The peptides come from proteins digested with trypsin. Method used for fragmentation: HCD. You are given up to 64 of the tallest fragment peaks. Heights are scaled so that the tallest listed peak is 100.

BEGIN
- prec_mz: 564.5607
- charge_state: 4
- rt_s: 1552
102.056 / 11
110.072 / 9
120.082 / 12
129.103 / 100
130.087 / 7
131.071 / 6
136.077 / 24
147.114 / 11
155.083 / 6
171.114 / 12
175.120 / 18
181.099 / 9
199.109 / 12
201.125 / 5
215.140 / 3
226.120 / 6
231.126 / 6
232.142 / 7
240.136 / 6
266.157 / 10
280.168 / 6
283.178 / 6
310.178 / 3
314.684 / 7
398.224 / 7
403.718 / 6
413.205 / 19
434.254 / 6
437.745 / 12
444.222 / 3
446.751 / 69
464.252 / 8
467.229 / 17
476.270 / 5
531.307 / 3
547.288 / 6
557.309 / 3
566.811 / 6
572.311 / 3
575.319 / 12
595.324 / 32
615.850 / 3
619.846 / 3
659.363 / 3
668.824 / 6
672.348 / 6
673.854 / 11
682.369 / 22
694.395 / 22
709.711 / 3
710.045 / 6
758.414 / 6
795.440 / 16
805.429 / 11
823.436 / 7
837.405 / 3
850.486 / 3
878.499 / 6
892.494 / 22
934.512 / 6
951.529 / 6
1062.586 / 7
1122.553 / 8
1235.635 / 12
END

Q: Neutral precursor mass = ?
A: (m/z − 1.00728) × 4 = 2254.214 Da.

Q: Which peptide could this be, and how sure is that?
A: KLERPPETPTVDPTVKYER, very high

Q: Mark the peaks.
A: 175.12 -> y1 | 467.23 -> y3 | 595.32 -> y4 | 694.40 -> y5 | 795.44 -> y6 | 398.22 -> y6^2 | 892.49 -> y7 | 446.75 -> y7^2 | 709.71 -> y18^3 | 850.49 -> b7 | 951.53 -> b8 | 476.27 -> b8^2 | 575.32 -> b10^2 | 682.37 -> b12^2 | 437.75 -> y7-H2O^2 | 934.51 -> b8-NH3 | 566.81 -> b10-NH3^2 | 615.85 -> b11-H2O^2 | 673.85 -> b12-NH3^2 | 171.11 -> internal TP-CO | 181.10 -> internal TP-H2O | 199.11 -> internal TP | 201.13 -> internal TV | 413.21 -> internal PTVD | 102.06 -> Imm-E | 136.08 -> Imm-Y | 710.05 -> y18^3 13C